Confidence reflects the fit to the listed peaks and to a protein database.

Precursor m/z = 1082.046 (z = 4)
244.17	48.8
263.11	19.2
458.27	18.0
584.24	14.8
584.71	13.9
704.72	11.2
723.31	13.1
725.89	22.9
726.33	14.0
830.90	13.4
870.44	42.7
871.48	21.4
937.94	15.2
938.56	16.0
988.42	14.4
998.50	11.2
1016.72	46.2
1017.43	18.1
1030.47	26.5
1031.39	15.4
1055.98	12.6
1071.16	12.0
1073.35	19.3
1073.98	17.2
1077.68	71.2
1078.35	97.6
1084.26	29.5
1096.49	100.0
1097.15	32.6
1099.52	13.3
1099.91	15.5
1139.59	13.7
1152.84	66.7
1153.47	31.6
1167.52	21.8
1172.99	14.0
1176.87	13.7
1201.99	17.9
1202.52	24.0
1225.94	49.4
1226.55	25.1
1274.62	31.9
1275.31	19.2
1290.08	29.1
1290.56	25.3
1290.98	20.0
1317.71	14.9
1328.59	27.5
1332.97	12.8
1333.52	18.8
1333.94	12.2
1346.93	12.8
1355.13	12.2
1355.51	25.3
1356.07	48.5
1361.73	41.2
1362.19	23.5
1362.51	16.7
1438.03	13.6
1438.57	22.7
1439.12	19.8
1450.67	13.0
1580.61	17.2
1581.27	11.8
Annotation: y2 +PK = 244.17, y4 +LT = 458.27, y8 = 870.44, y9 +C[Carbamidomethyl] = 1030.47, y10 +H = 1167.52, y10 2+ = 584.24, y13 +PSV = 1450.67, y13 2+ = 725.89, y15 2+ +PL = 830.90, y17 2+ +TL = 937.94, y19 2+ +HV = 1055.98, y25 2+ = 1328.59, y31 3+ = 1096.49, y36 3+ = 1274.62, y38 3+ +IE = 1355.13, b2 +YV = 263.11, b6 = 723.31, b22 2+ = 1176.87, b23 2+ +V = 1225.94, b25 2+ +TL = 1333.52, b27 2+ +PL = 1438.57, b32 3+ = 1152.84, b36 3+ = 1290.08, b38 3+ +LT = 1361.73, prec-H2O 4+ = 1077.68, y8 isotope = 871.48, y9 isotope = 1031.39
Best candidate: YVIEFASTKPASESC[Carbamidomethyl]LSGSAEHVTLPLPSVHC[Carbamidomethyl]PISDLTPK
Est. probability: 90%
Formula: C191H302N48O62S2; Monoisotopic mass: 4324.1396 Da; Bonds covered: 15 of 39; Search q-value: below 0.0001; Stretches of unproven order: Y1-V2, I3-E4, F5-A6, S7-K9, P10-C15, L16-E21, T24-L25, P26-L27, P28-V30, P33-D36, L37-T38, P39-K40

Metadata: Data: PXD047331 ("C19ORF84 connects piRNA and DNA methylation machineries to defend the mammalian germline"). Source organism: Mus musculus. The proteins had been digested by trypsin. Setup: Orbitrap Fusion Lumos, HCD. Low-resolution MS/MS; allow 0.5 m/z on fragment masses.